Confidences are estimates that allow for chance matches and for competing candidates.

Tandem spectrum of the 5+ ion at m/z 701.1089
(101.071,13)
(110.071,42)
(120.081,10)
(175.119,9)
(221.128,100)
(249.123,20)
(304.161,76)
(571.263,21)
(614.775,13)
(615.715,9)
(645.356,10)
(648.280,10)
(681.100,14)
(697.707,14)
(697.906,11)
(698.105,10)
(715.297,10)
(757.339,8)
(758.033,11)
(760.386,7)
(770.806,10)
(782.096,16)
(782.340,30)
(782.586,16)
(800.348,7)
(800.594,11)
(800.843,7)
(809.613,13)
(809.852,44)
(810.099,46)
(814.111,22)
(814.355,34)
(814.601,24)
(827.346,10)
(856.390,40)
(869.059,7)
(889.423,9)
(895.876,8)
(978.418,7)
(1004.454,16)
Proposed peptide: TFQC[Carbamidomethyl]SHHGDC[Carbamidomethyl]PVGGLHPTVGESHDEDLLDER - 90%
Modified residues: carbamidomethylation on C4 and carbamidomethylation on C10; Monoisotopic mass: 3500.5110 Da; Error: -0.8 ppm; Share of listed intensity explained: 59%; Measured neutral mass: 3500.508 Da; Residues whose order the peaks leave open: T1-F2, Q3-C10, P11-G14, P17-T18, V19-E21, L27-D29
Identified fragments:
mz,ion
175.119,y1 +R
304.161,y2 +E
645.356,y5 +LLD
760.386,y6 +D
889.423,y7 +E
1004.454,y8 +D
571.263,y9++ +H
614.775,y10++ +S
757.339,y13++ +VGE
856.390,y15++ +PT
758.033,y21+++
249.123,b2 +TF
770.806,b14++
827.346,b15++ +L
895.876,b16++ +H
221.128,a2
697.707,p-NH3^5
101.071,imm(Q)
110.071,imm(H)
120.081,imm(F)
697.906,p-NH3^5 isotope
698.105,p-NH3^5 2nd isotope

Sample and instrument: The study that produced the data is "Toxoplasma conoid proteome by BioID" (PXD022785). The origin of the sample is Toxoplasma gondii RH. Recorded for this sample: strain: RH Δku80 TATi; material: tachyzoites; treatment: biotin; dose: 150 µM; time: 24 h; medium: ED1 medium in human foreskin fibroblasts; extract: streptavidin pulldown. The peptides result from digestion with trypsin. The experiment used Q Exactive as its mass spectrometer.